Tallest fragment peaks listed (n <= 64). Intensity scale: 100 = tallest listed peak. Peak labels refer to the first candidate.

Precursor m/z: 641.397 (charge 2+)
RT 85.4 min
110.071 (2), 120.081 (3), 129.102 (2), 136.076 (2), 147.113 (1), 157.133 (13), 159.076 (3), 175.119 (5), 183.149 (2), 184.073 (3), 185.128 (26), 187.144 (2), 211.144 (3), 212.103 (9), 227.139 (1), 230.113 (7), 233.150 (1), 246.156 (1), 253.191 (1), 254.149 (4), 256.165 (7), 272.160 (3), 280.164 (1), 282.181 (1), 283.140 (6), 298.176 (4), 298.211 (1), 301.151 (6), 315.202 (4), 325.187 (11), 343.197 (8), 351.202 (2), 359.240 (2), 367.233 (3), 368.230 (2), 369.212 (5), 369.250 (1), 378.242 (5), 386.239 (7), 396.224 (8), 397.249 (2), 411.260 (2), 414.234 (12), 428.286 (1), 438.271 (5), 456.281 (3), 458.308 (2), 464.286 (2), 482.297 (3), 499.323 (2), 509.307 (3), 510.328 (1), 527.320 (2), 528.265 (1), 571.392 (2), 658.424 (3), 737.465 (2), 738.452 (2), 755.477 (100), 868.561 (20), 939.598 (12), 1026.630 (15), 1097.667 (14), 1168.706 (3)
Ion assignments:
y(7) 755.477
b(2) 185.128
y(8) 868.561
y(10) 1026.630
y(11) 1097.667
a(2) 157.133
y(9) 939.598
b(5) 414.234
b(4)-H2O 325.187
int. AAS-H2O 212.103
b(4) 343.197
b(5)-H2O 396.224
int. AAS 230.113
b(3) 256.165
a(5) 386.239
int. AASA 301.151
y(7)^2 378.242
y(1) 175.119
int. SALP 369.212
int. LPS 298.176
int. SAL-H2O 254.149
a(4) 315.202
int. LP 211.144
y(6) 658.424
int. SAL 272.160
b(6)-H2O 509.307
int. AS 159.076
y(12) 1168.706
int. LPSL 411.260
y(3) 359.240
y(7)-NH3 738.452
a(6) 499.323
y(4) 458.308
b(6) 527.320
int. LP-CO 183.149
y(5) 571.392
y(7)-H2O 737.465
int. LPS-H2O 280.164
int. ALP 282.181
y(2) 246.156
int. PSLVL 510.328
Proposed peptides:
  LAASALPSLVLAR (almost certain)
Mods: none | Molecular formula: C58H104N16O16 | Monoisotopic mass: 1280.7816 Da | Share of listed intensity explained: 87% | Bonds covered: 12 of 12 | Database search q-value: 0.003 | Protein: 60s ribosomal protein l4 l1 l2 (A0A0F7SLF2) | Protein positions: 126-138 | Organism: Phaffia rhodozyma | Stretches of unproven order: none

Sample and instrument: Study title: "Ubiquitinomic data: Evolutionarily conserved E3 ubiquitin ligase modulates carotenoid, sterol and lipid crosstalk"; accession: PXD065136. This one is from Phaffia rhodozyma. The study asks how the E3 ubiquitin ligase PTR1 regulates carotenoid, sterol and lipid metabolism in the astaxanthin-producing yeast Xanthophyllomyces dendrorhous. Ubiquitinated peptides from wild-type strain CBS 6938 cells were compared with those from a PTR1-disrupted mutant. The sample: strain: CBS 6938; genotype: wild type; material: cells; time: 12 h culture; extract: K-ε-GG ubiquitin remnant peptide enrichment. Proteolytic enzyme: trypsin. How were the spectra acquired? On Q Exactive HF-X, using HCD.